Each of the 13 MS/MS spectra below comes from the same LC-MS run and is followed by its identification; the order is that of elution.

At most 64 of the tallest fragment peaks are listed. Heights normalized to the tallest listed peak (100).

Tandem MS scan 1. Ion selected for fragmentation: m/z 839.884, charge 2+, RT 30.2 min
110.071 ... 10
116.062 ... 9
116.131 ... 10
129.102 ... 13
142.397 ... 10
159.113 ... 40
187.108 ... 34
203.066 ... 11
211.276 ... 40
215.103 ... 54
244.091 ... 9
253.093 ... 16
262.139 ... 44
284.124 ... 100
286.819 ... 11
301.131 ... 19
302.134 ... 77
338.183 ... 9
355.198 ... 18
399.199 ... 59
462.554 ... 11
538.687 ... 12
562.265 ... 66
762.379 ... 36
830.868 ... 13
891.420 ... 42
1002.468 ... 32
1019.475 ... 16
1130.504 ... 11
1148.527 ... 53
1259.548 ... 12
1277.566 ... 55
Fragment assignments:
110.071: imm(H)
129.102: y1-H2O
187.108: a2
203.066: DS internal
215.103: b2
253.093: HD internal
262.139: y2
284.124: b3-H2O
301.131: YH internal
302.134: b3
399.199: y3
562.265: y4
762.379: y6
830.868: precursor-NH3^2
891.420: y7
1019.475: y8
1130.504: y9-H2O
1148.527: y9
1259.548: y10-H2O
1277.566: y10
Match: VDSVEEQESIYHDK picked at isotope +1 (99%)
Calculated monoisotopic mass: 1676.7530 Da
Order not shown by the fragments: V1-D2, S9-I10, D13-K14

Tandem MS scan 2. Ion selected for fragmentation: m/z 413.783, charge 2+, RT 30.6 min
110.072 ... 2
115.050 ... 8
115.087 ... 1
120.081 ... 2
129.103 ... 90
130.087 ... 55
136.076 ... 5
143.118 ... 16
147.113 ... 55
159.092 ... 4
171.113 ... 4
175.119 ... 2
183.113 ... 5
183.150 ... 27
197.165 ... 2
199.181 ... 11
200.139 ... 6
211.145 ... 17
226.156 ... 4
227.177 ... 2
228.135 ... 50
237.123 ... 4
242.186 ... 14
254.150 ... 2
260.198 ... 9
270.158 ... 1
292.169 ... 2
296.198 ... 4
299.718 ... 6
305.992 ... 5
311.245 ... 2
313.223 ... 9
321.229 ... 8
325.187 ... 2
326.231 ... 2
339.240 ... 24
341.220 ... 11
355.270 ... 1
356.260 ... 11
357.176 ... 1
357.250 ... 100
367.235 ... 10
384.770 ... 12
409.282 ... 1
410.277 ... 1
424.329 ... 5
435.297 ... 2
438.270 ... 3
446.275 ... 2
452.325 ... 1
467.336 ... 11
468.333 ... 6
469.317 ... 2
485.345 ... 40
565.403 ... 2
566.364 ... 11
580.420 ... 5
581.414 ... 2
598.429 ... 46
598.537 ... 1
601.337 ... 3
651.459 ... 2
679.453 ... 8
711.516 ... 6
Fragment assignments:
115.050: b2
129.103: y1-H2O
130.087: y1-NH3
143.118: GL-CO internal
147.113: y1
171.113: GL internal
183.150: PI-CO internal
199.181: LL-CO internal
200.139: a3
211.145: PI internal
226.156: b5-H2O^2
227.177: LL internal
228.135: b3
242.186: y2-H2O
260.198: y2
299.718: y5^2
313.223: a4
339.240: y3-H2O
341.220: b4
355.270: LLK internal
356.260: y6^2
357.250: y3
384.770: y7^2
452.325: LLKP internal
467.336: y4-H2O
469.317: b5
485.345: y4
566.364: b6
598.429: y5
651.459: a7
679.453: b7
711.516: y6
Match: GGLLKPIK picked at isotope +1 (99%)
Calculated monoisotopic mass: 824.5484 Da
Order not shown by the fragments: none

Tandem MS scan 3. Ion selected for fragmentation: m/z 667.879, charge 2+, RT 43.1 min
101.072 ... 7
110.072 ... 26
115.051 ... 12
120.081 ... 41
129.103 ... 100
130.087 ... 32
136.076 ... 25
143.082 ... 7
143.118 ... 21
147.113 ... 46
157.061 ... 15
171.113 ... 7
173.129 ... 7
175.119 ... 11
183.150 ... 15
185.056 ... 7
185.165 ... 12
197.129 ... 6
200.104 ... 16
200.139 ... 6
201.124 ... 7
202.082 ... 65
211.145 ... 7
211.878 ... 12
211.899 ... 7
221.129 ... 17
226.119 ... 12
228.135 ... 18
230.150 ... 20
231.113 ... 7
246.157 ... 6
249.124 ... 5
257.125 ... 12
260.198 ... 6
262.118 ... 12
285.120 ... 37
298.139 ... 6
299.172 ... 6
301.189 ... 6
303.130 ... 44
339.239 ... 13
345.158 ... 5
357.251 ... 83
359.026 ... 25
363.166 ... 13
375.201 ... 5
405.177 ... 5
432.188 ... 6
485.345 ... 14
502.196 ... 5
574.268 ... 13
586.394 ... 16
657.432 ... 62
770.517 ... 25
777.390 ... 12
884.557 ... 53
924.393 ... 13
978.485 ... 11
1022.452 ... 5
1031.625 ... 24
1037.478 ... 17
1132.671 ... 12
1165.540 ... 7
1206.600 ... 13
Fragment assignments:
120.081: imm(F)
129.103: y1-H2O
130.087: y1-NH3
147.113: y1
183.150: PL-CO internal
185.056: b2-NH3
200.139: NI-CO internal
202.082: b2
211.145: PL internal
221.129: TF-CO internal
228.135: NI internal
230.150: TK internal
231.113: TF-H2O internal
249.124: TF internal
260.198: y2
262.118: FN internal
285.120: b3-H2O
299.172: NIA internal
301.189: ATK internal
303.130: b3
339.239: y3-H2O
345.158: NTF-H2O internal
357.251: y3
363.166: NTF internal
375.201: FNI internal
432.188: b4-H2O
485.345: y4
586.394: y5
657.432: y6
770.517: y7
884.557: y8
1031.625: y9
1132.671: y10
Match: SNTFNIATKPLK picked at isotope +1 (99%)
Calculated monoisotopic mass: 1332.7402 Da
Order not shown by the fragments: S1-N2

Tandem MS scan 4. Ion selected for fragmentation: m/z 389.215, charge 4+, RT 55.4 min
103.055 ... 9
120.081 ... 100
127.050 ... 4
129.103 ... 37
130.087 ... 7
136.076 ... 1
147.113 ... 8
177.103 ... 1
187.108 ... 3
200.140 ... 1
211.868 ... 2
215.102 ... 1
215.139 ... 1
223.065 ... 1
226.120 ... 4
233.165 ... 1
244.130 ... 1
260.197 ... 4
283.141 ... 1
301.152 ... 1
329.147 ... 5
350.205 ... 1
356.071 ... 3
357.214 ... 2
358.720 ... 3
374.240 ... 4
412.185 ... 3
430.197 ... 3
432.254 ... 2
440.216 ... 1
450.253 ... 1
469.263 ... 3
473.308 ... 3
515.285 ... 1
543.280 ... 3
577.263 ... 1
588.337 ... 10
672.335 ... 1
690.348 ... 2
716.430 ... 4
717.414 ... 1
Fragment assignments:
120.081: imm(F)
129.103: y1-H2O
130.087: y1-NH3
147.113: y1
177.103: a2
187.108: DV-CO internal
215.102: DV internal
244.130: DK internal
260.197: y2
301.152: GDK internal
329.147: DVN internal
350.205: y6-NH3^2
357.214: y3-NH3
358.720: y6^2
374.240: y3
430.197: GDKE internal
432.254: y7^2
450.253: y11^3
469.263: y12^3
473.308: y4
577.263: b5
588.337: y5
672.335: b6-H2O
690.348: b6
716.430: y6
Match: FGDKELFKDVNLK picked at isotope +1 (99%)
Calculated monoisotopic mass: 1551.8297 Da
Order not shown by the fragments: D3-E5

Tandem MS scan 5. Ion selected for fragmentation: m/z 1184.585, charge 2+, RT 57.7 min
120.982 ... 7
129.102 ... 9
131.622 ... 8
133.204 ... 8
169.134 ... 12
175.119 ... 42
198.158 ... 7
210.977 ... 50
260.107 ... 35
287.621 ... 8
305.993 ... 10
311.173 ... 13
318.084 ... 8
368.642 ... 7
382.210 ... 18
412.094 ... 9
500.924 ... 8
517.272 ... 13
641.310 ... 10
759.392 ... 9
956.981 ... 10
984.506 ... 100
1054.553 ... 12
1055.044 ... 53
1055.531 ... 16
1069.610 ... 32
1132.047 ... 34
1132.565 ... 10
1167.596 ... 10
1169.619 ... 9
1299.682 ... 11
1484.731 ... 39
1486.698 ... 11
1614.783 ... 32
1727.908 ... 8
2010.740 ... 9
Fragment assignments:
175.119: y1
260.107: b2
311.173: PVN internal
382.210: PVNA internal
517.272: y4
641.310: b6
759.392: y6
984.506: y8
1054.553: y19^2
1169.619: y10
1484.731: y13
Match: VC(+57.02)PVNAIEGEEGKPQEINLDR picked at isotope +1 (90%)
Calculated monoisotopic mass: 2366.1536 Da
Order not shown by the fragments: V1-C2, P3-A6, I7-E8, G9-E11, G12-K13, P14-Q15, E16-I17, N18-D20

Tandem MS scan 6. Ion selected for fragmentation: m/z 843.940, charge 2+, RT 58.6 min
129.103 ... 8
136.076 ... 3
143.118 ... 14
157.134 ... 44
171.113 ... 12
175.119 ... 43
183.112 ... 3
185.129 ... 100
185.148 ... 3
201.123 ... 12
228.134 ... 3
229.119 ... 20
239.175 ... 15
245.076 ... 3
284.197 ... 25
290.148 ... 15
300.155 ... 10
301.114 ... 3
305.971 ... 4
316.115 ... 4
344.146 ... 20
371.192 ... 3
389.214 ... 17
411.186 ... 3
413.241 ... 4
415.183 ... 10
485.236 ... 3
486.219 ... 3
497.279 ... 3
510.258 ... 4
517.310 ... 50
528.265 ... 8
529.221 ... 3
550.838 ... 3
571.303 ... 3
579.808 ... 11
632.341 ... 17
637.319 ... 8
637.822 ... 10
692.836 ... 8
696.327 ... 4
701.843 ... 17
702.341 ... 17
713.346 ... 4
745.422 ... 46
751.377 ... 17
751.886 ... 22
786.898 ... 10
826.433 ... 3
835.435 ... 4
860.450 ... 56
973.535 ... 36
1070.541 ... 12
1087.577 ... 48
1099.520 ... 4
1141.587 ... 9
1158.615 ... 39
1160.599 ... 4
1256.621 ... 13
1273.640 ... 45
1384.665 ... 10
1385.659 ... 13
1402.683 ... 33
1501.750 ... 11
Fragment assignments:
143.118: AV-CO internal
157.134: a2
171.113: AV internal
175.119: y1
185.129: b2
201.123: VE-CO internal
228.134: NL internal
229.119: VE internal
245.076: ED internal
284.197: b3
290.148: y2
300.155: AVE internal
301.114: DAN internal
316.115: EDA internal
344.146: VED internal
389.214: y3
413.241: b4
415.183: AVED internal
510.258: b5-H2O
517.310: y4
528.265: b5
571.303: y10-NH3^2
579.808: y10^2
632.341: y5
637.319: y11^2
637.822: y11^2 M+1
692.836: y12-H2O^2
696.327: b7-NH3
701.843: y12^2
702.341: y12^2 M+1
713.346: b7
745.422: y6
751.377: y13^2
751.886: y13^2 M+1
786.898: y14^2
826.433: b8
860.450: y7
973.535: y8
1070.541: y9-NH3
1087.577: y9
1141.587: y10-NH3
1158.615: y10
1256.621: y11-NH3
1273.640: y11
1384.665: y12-H2O
1385.659: y12-NH3
1402.683: y12
1501.750: y13
Match: LAVEDANLDLDKVDR picked at isotope +1 (99%)
Calculated monoisotopic mass: 1684.8632 Da
Order not shown by the fragments: none

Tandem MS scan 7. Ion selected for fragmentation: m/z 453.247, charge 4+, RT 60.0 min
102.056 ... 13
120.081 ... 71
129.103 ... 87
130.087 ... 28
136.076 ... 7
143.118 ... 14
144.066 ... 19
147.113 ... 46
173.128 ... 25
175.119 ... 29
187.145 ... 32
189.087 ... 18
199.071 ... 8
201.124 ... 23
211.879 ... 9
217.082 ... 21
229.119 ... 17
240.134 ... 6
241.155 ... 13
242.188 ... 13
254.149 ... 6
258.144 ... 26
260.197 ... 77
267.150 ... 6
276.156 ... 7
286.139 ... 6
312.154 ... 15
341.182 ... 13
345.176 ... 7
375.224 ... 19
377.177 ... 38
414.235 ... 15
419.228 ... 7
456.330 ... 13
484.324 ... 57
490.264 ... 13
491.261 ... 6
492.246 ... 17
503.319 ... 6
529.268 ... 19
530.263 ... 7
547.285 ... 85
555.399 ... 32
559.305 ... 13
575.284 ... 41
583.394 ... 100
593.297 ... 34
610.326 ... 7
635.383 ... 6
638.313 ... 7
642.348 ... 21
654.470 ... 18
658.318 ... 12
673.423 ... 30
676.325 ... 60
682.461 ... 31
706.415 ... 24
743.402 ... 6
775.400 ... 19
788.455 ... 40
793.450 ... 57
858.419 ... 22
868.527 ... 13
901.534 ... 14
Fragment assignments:
102.056: imm(E)
120.081: imm(F)
129.103: y1-H2O
130.087: y1-NH3
147.113: y1
240.134: b2-H2O
242.188: y2-H2O
258.144: b2
260.197: y2
286.139: LDG internal
345.176: b3
375.224: y3
414.235: DGIK internal
492.246: b4
503.319: y4
559.305: y10^2
575.284: b5-H2O
593.297: b5
673.423: y6
775.400: b14^2
788.455: y7
901.534: y8
Match: KESFTVDTLDGIKDIK picked at isotope +1 (99%)
Calculated monoisotopic mass: 1807.9567 Da
Order not shown by the fragments: K1-E2, D7-T8, G11-I12

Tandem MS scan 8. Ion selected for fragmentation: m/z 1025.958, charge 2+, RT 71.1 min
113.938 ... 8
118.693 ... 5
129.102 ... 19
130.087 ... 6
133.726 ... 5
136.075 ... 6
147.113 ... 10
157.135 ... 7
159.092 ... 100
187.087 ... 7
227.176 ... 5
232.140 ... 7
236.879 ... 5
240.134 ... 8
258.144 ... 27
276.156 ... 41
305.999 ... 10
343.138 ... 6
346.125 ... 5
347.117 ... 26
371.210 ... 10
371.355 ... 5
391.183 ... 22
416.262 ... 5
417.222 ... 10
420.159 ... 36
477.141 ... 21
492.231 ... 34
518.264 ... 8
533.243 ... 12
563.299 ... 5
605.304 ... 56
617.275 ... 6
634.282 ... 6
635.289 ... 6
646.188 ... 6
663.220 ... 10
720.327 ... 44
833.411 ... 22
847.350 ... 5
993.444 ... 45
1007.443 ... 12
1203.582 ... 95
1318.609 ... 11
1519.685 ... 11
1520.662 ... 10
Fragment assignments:
157.135: a2
159.092: imm(W)
232.140: y2
347.117: WC(+57.02) internal
371.210: b3
417.222: y4
477.141: C(+57.02)SND internal
518.264: y5
605.304: y6
720.327: y7
833.411: y8
847.350: b7
993.444: y9
1203.582: y11
1318.609: y12
1519.685: y14
Match: ALWC(+57.02)SNDPIC(+57.02)IDSTGQGR picked at isotope +1 (98%)
Calculated monoisotopic mass: 2048.9044 Da
Order not shown by the fragments: A1-W3, S5-N6, P8-I9, G15-Q16, G17-R18

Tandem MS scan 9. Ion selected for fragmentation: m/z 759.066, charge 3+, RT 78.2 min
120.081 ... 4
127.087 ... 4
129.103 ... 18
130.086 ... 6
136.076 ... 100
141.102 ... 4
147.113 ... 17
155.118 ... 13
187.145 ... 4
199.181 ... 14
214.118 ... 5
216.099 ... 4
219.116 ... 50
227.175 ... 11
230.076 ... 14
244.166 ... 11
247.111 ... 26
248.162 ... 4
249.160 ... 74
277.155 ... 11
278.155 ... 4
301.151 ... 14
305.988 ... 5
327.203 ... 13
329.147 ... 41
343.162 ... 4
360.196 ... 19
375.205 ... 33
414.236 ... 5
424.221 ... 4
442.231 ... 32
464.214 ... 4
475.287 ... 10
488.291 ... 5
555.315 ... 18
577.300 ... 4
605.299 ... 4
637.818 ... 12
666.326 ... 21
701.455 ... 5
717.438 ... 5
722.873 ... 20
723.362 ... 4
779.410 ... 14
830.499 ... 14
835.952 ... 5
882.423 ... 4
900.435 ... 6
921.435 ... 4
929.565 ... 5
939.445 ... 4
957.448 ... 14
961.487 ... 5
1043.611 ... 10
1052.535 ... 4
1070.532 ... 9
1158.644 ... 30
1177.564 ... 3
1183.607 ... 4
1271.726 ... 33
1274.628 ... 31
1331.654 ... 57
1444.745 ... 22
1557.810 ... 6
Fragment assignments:
129.103: y1-H2O
130.086: y1-NH3
136.076: imm(Y)
147.113: y1
199.181: II-CO internal
214.118: GGV internal
227.175: II internal
230.076: N(+0.98)GG internal
249.160: a2
277.155: b2
278.155: y2
327.203: GGVI internal
329.147: N(+0.98)GGV internal
375.205: y3
488.291: y4
577.300: a6
605.299: b6
637.818: y11^2
666.326: y12^2
717.438: y6
722.873: y13^2
779.410: y14^2
835.952: y15^2
961.487: y8
1177.564: y10
1274.628: y11
1331.654: y12
1444.745: y13
1557.810: y14
Match: LYN(+0.98)GGVIILGPSEEDKTLPMK (90%)
Calculated monoisotopic mass: 2274.1817 Da
Order not shown by the fragments: L1-Y2, N3-V6, S12-E13, E14-D15, K16-T17

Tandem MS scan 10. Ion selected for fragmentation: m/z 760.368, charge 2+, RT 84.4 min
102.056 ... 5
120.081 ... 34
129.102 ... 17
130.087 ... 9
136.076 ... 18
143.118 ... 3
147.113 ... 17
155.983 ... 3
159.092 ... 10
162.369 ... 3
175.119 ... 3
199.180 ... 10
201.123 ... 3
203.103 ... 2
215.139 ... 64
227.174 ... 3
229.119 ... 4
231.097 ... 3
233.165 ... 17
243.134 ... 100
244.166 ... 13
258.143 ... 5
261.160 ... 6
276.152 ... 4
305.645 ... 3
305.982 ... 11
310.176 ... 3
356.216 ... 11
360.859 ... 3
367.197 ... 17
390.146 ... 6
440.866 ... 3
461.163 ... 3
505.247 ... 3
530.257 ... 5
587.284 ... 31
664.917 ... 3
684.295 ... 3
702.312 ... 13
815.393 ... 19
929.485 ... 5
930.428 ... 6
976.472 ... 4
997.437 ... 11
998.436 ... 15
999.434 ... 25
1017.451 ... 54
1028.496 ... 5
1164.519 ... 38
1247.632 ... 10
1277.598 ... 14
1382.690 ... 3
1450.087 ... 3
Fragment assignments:
102.056: imm(E)
120.081: imm(F)
129.102: y1-H2O
130.087: y1-NH3
136.076: imm(Y)
147.113: y1
201.123: DL-CO internal
215.139: a2
229.119: DL internal
233.165: LF-CO internal
243.134: b2
261.160: LF internal
310.176: y2
356.216: b3
367.197: y3
530.257: y4
587.284: y5
702.312: y6
815.393: y7
930.428: y8
999.434: y9-H2O
1017.451: y9
1164.519: y10
1277.598: y11
Match: LELFSDLN(+0.98)GYGYK (99%)
Calculated monoisotopic mass: 1518.7242 Da
Order not shown by the fragments: L1-E2

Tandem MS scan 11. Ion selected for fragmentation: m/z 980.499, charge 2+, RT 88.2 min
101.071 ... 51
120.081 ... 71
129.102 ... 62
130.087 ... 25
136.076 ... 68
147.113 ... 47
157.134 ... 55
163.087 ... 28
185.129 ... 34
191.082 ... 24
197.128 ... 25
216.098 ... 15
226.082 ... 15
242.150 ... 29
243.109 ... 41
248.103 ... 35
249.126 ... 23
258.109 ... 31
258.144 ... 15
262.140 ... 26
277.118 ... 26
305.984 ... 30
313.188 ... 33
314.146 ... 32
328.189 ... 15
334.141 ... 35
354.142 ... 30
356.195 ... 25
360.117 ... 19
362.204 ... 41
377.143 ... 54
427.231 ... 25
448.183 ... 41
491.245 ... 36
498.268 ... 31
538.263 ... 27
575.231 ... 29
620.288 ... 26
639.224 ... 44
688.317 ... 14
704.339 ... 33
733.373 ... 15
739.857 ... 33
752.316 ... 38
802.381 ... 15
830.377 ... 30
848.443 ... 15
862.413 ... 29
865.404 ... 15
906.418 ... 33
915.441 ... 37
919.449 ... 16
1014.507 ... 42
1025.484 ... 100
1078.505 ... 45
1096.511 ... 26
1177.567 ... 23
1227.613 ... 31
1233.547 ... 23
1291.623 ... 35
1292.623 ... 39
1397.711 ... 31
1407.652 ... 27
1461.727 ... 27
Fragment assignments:
101.071: imm(Q)
129.102: y1-H2O
130.087: y1-NH3
147.113: y1
157.134: a2
185.129: b2
242.150: AGI internal
243.109: NAG internal
262.140: y2
313.188: b3
314.146: QNA internal
356.195: IQN internal
427.231: b4
498.268: b5
538.263: b6-NH3
575.231: y5-CH4SO
639.224: y5
688.317: y6-CH4SO
752.316: y6
865.404: y7
915.441: y8-CH4SO
1014.507: y9-CH4SO
1078.505: y9
1291.623: y11
1292.623: y11 M+1
1461.727: y13
Match: AIQNAGINVVNLLM(+15.99)DDDK picked at isotope +1 (99%)
Calculated monoisotopic mass: 1957.9779 Da
Order not shown by the fragments: A1-I2, G6-I7, N8-V9, V10-N11, M14-D16

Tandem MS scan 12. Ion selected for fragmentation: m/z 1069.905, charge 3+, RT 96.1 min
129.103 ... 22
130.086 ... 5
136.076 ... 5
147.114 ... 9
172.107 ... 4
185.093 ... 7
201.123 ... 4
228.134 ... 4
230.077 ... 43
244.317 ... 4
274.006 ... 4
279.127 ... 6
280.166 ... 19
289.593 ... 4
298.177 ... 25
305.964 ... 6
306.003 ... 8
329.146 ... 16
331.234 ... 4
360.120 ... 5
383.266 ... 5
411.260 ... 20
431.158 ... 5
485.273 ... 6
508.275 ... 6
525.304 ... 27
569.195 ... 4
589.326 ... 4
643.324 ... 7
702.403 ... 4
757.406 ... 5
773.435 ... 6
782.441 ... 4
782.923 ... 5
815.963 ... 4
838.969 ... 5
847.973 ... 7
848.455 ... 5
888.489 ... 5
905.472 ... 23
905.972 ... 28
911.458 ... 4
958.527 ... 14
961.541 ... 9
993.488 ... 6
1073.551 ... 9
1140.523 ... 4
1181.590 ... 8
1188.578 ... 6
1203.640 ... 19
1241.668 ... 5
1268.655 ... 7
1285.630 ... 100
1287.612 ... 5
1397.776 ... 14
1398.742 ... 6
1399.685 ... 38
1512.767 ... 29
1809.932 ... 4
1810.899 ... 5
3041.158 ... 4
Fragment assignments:
129.103: y1-H2O
130.086: y1-NH3
147.114: y1
185.093: PS internal
201.123: SI internal
228.134: b2
280.166: PSI-H2O internal
298.177: PSI internal
331.234: y3
411.260: PSIL internal
485.273: b4
525.304: PSILN internal
589.326: y5
643.324: y12^2
702.403: y6
773.435: y7
782.441: b15-H2O^2
782.923: b15-NH3^2
838.969: b16-H2O^2
847.973: b16^2
905.472: y17^2
905.972: y17^2 M+1
958.527: y9
961.541: b18^2
1073.551: y10
1188.578: y11
1241.668: b11
1285.630: y12
1397.776: b13
1399.685: y13
1512.767: y14
1809.932: y17
Match: INKETGTLIRDGVPSILNPDDANALEEALK picked at isotope +1 (99%)
Calculated monoisotopic mass: 3205.6830 Da
Order not shown by the fragments: I1-N2, K3-E4, T5-D11, G12-V13, P14-I16, A22-N23, A28-L29

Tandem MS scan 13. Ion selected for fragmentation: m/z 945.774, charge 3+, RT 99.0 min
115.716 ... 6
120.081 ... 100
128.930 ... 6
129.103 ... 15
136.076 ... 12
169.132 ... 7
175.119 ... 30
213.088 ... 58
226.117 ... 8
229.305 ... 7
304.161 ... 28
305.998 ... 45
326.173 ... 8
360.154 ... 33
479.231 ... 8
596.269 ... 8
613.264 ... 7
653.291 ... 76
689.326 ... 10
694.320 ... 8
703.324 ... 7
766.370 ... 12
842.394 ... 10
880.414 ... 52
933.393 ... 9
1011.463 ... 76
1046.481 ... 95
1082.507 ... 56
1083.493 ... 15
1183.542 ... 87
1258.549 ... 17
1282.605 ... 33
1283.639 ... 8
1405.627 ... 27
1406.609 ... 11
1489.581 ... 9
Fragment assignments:
120.081: imm(F)
136.076: imm(Y)
175.119: y1
213.088: PD internal
304.161: y2
326.173: LPD internal
360.154: PDF internal
596.269: y4
653.291: y5
694.320: b12-H2O^2
703.324: b12^2
766.370: y6
880.414: y7
933.393: b8
1011.463: y8
1046.481: b9
1082.507: y9
1183.542: y10
1258.549: b11
1282.605: y11
1405.627: b12
Match: KGITDEEC(+57.02)LPDFFVTAMNIGYEER picked at isotope +1 (99%)
Calculated monoisotopic mass: 2833.2939 Da
Order not shown by the fragments: K1-C8, P10-D11, Y21-E22

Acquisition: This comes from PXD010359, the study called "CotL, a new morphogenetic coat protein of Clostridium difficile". Sample source (organism): Clostridioides difficile 630. Proteolysis: trypsin. Mass spectrometer Q Exactive HF, fragmentation HCD.